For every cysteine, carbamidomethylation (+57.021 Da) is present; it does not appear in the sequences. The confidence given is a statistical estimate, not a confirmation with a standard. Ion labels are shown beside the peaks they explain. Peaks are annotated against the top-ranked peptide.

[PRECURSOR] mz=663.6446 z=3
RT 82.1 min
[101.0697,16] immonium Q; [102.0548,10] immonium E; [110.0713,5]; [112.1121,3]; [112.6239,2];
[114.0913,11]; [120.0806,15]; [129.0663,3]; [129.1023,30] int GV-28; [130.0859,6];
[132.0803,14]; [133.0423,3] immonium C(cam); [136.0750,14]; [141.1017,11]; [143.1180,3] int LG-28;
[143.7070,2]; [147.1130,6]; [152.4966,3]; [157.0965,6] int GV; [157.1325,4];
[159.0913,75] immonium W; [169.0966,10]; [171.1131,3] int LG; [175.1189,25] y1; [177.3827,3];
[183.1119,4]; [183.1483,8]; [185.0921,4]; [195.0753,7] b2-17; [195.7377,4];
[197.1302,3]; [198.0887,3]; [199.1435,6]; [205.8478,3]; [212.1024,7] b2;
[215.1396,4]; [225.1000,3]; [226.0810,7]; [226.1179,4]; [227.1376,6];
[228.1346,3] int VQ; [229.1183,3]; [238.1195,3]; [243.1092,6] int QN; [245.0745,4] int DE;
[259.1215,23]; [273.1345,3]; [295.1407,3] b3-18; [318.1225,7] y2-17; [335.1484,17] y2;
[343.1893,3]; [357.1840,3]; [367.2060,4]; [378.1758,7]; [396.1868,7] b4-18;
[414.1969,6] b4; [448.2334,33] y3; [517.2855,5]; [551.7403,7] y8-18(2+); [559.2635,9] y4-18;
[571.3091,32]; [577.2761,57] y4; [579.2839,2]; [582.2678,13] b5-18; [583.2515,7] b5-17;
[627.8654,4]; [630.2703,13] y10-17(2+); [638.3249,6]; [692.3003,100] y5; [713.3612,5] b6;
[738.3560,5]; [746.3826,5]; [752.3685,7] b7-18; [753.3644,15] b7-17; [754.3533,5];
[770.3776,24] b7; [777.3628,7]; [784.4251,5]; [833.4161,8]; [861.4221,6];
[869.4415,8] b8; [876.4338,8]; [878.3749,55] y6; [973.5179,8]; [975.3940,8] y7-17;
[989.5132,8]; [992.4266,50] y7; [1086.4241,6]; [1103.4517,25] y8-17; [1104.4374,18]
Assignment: NPTTWLGVQNWDELCR - confident, 99%
Modified residues: only the fixed ones | Molecular formula: C87H129N25O27S | Error: -4.6 ppm | Explained intensity: 65% | Cleavages seen: 12 of 15 | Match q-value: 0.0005 | Species: Drosophila melanogaster

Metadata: The sample was obtained from Drosophila melanogaster. Conditions of this sample: strain: w1118; material: sperm from seminal vesicles; time: 7 days old; medium: cornmeal medium. The digest was prepared with trypsin. Measured on Q Exactive.